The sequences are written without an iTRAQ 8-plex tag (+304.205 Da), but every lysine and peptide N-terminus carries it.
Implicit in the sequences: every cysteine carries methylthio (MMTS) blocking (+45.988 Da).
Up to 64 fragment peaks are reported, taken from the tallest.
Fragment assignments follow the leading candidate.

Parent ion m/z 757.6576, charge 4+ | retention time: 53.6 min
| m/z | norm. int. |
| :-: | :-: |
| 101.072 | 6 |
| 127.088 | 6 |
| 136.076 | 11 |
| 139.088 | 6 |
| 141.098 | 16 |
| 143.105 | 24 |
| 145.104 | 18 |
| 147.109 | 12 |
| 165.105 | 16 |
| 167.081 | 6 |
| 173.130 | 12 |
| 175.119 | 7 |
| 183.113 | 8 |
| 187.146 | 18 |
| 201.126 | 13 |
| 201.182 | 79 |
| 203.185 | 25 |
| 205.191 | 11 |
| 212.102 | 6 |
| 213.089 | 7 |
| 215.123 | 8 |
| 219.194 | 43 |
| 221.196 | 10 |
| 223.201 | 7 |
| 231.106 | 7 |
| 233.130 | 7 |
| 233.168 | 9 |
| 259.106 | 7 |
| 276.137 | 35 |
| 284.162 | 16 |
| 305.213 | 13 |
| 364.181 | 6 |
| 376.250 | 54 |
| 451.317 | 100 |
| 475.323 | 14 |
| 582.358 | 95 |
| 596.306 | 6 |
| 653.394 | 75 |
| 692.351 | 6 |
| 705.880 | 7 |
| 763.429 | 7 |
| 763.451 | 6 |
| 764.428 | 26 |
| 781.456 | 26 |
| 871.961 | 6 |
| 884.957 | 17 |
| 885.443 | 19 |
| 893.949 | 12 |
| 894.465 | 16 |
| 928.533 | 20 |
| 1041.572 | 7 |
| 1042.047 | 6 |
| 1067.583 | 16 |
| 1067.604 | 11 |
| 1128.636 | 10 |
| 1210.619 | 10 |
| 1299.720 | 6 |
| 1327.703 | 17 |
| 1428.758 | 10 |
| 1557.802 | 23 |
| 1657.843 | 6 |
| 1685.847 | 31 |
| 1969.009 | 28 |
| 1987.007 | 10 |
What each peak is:
imm(Q) 101.072
imm(Y) 136.076
int. VT-CO 173.130
int. VT-H2O 183.113
int. VT 201.126
int. DP 213.089
int. FQ 276.137
tag ion 305.213
b1 376.250
y1 451.317
b2 475.323
y2 582.358
y3 653.394
b10-H2O++ 705.880
y4-H2O 763.451
y4-NH3 764.428
y4 781.456
b13-H2O++ 884.957
b13-NH3++ 885.443
b13++ 893.949
y5 928.533
b16-NH3++ 1042.047
b7 1067.583
y7 1128.636
b9 1327.703
b10 1428.758
b11 1557.802
a12 1657.843
b12 1685.847
b15-H2O 1969.009
b15 1987.007
Proposed sequence: AVTGYRDPYTEQTISLFQAMK - 99%
PTMs: only the fixed ones
Molecular formula: C122[13C]14H215N33[15N]2O40S
Error: +0.5 ppm
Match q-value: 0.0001
Protein: Plectin (PLEC, Q15149)
Location: 3904-3924
Protein's organism: Homo sapiens
Observed mass: 3026.601 Da
Order not shown by the fragments: T3-D7, P8-Y9

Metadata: The sample under study is from Homo sapiens. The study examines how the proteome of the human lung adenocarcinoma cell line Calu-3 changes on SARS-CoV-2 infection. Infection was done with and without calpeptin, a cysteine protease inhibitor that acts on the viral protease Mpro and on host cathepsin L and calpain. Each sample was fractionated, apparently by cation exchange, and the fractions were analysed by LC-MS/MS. Sample conditions: strain: Calu-3; material: cells. Enzyme: trypsin. Data acquired on TripleTOF 5600.